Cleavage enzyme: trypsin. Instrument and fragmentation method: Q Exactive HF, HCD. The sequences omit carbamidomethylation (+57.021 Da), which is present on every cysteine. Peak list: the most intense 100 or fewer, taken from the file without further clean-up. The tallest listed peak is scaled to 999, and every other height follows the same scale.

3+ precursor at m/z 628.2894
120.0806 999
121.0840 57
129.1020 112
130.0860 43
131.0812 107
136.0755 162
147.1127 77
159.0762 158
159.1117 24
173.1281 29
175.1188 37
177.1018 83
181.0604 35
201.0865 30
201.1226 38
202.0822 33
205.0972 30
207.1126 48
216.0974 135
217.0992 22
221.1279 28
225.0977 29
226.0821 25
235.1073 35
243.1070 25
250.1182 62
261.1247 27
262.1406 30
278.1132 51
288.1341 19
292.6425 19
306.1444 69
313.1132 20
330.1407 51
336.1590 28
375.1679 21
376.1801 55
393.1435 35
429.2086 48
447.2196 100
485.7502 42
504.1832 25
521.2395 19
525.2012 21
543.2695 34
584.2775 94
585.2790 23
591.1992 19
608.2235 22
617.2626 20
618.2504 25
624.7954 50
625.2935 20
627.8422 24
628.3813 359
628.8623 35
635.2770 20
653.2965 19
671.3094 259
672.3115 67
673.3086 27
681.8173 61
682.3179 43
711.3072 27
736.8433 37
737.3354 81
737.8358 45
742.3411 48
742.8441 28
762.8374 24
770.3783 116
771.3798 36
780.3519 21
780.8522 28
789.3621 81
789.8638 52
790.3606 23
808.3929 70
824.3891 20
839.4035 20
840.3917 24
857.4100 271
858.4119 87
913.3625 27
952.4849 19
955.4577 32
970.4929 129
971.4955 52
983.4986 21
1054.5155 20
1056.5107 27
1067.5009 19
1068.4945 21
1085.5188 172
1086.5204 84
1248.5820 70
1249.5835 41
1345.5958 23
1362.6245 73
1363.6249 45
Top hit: TGFSQNYDLSVSHANDK - 99%
Formula: C80H119N23O30
Calculated mass: 1881.8493 Da
Intensity explained: 82%
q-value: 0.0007
Observed mass: 1881.846 Da
Interpreted peaks: 120.0806 immonium F, 857.4100 y(8), 671.3094 y(6), 1085.5188 y(10), 136.0755 immonium Y, 159.0762 b(2), 216.0974 int. SQ, 970.4929 y(9), 770.3783 y(7), 129.1020 y(1)-H2O, 131.0812 a(2), 447.2196 y(4), 584.2775 y(5), 858.4119 y(8) 13C, 1086.5204 y(10) 13C, 177.1018 int. GF-CO, 789.3621 y(14) 2+, 737.3354 y(13)-NH3 2+, 147.1127 y(1), 1362.6245 y(12), 1248.5820 y(11), 306.1444 b(3), 672.3115 y(6) 13C, 250.1182 int. NY-CO, 681.8173 y(12) 2+, 121.0840 immonium F 13C, 376.1801 y(3), 789.8638 y(14) 2+ 13C, 971.4955 y(9) 13C, 278.1132 int. NY, 330.1407 int. SQN, 624.7954 y(11) 2+, 207.1126 int. FS-CO, 429.2086 y(8) 2+, 1363.6249 y(12) 13C, 737.8358 y(13)-NH3 2+ 13C, 682.3179 y(12) 2+ 13C, 130.0860 y(1)-NH3, 485.7502 y(9) 2+, 1249.5835 y(11) 13C, 201.1226 int. LS, 736.8433 y(13)-H2O 2+, 771.3798 y(7) 13C, 235.1073 int. FS, 543.2695 y(10) 2+, 262.1406 y(2), 205.0972 int. GF, 225.0977 int. SH, 173.1281 int. LS-CO, 780.8522 y(14)-NH3 2+, 336.1590 y(6) 2+, 913.3625 b(8), 673.3086 y(6) 13C2, 243.1070 int. QN, 618.2504 b(6)-NH3, 1345.5958 y(12)-NH3, 790.3606 y(14) 2+ 13C2, 585.2790 y(5) 13C, 217.0992 int. SQ 13C, 780.3519 y(14)-H2O 2+, 1068.4945 y(10)-NH3, 375.1679 b(4)-H2O, 625.2935 y(11) 2+ 13C, 617.2626 b(6)-H2O, 839.4035 y(8)-H2O, 635.2770 b(6), 292.6425 y(5) 2+, 288.1341 b(3)-H2O, 1067.5009 y(10)-H2O, 521.2395 b(5), 952.4849 y(9)-H2O, 653.2965 y(6)-H2O